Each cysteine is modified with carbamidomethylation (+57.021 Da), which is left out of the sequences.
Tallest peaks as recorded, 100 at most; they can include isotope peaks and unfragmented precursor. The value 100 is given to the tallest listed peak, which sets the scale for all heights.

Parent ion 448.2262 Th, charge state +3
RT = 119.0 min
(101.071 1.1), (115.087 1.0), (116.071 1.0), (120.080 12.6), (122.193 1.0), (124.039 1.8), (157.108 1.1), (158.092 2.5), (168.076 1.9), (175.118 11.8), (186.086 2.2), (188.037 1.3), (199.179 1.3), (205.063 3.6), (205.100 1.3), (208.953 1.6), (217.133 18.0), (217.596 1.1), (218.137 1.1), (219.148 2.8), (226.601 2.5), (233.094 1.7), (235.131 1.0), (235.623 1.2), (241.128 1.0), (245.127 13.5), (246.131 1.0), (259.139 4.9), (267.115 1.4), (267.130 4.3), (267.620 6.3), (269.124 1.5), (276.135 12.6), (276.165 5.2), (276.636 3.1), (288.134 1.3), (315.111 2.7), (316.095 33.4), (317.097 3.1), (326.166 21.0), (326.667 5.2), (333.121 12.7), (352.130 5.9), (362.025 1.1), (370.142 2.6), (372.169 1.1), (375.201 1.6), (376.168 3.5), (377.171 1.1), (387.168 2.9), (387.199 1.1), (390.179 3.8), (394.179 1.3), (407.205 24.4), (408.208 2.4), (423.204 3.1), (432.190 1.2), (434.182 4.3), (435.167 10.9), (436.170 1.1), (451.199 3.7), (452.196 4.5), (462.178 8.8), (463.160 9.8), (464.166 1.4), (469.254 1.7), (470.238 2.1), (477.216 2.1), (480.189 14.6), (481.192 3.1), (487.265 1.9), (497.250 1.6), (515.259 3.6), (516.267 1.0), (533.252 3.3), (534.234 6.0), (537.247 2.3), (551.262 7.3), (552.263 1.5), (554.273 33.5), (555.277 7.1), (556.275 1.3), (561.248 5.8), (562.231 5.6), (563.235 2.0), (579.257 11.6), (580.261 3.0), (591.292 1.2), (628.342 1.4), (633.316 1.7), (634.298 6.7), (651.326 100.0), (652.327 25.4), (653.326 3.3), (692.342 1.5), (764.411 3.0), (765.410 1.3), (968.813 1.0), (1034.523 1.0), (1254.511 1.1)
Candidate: QGM[+15.9949]FVIPFMTR (confidence 99%)
Theoretical neutral mass: 1341.6573 Da
Mass error: -0.4 ppm
Cleavages seen: 9 of 10
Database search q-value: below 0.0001
Order not shown by the fragments: Q1-G2
Fragment ions: 101.071 a1, 120.080 imm F, 157.108 y1-H2O, 158.092 a2, 168.076 b2-H2O, 175.118 y1, 186.086 b2, 205.063 GM[+15.9949] internal, 205.100 MT-CO internal, 217.133 PF-CO internal, 218.137 PF-CO internal M+1, 233.094 MT internal, 245.127 PF internal, 246.131 PF internal M+1, 259.139 y2-NH3, 269.124 y4-NH3++, 276.165 y2, 315.111 b3-H2O, 316.095 b3-NH3, 317.097 b3-NH3 M+1, 326.166 y5++, 326.667 y5++ M+1, 333.121 b3, 352.130 GM[+15.9949]F internal, 376.168 PFM internal, 377.171 PFM internal M+1, 390.179 y3-NH3, 394.179 M[+15.9949]FV internal, 407.205 y3, 408.208 y3 M+1, 451.199 GM[+15.9949]FV internal, 452.196 a4, 462.178 b4-H2O, 463.160 b4-NH3, 464.166 b4-NH3 M+1, 477.216 PFMT internal, 480.189 b4, 481.192 b4 M+1, 515.259 b5-CH4SO, 516.267 b5-CH4SO M+1, 537.247 y4-NH3, 551.262 a5, 552.263 a5 M+1, 554.273 y4, 555.277 y4 M+1, 556.275 y4 M+2, 561.248 b5-H2O, 562.231 b5-NH3, 563.235 b5-NH3 M+1, 579.257 b5, 580.261 b5 M+1, 628.342 b6-CH4SO, 633.316 y5-H2O, 634.298 y5-NH3, 651.326 y5, 652.327 y5 M+1, 653.326 y5 M+2, 692.342 b6, 764.411 y6, 765.410 y6 M+1

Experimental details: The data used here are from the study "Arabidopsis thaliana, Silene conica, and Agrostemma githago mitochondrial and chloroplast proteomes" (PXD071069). Percoll-gradient chloroplasts from rosette leaves; lysis with PreOmics iST buffer, S-trap trypsin digestion; nanoLC (EASY-nLC 1200, Aurora 25 cm C18, 160 min gradient) on Q Exactive HF, positive ESI, data-dependent top-12 MS/MS; label-free quantification. Experimental condition: organism: Arabidopsis thaliana; strain: Col-0; material: purified chloroplasts from rosette leaves; time: about 9 weeks after sowing; medium: potting mix, short day (10 h light); extract: PreOmics iST lysis, S-trap tryptic digest. The proteins had been digested by trypsin. MS2 spectra: HCD, acquired on Q Exactive HF.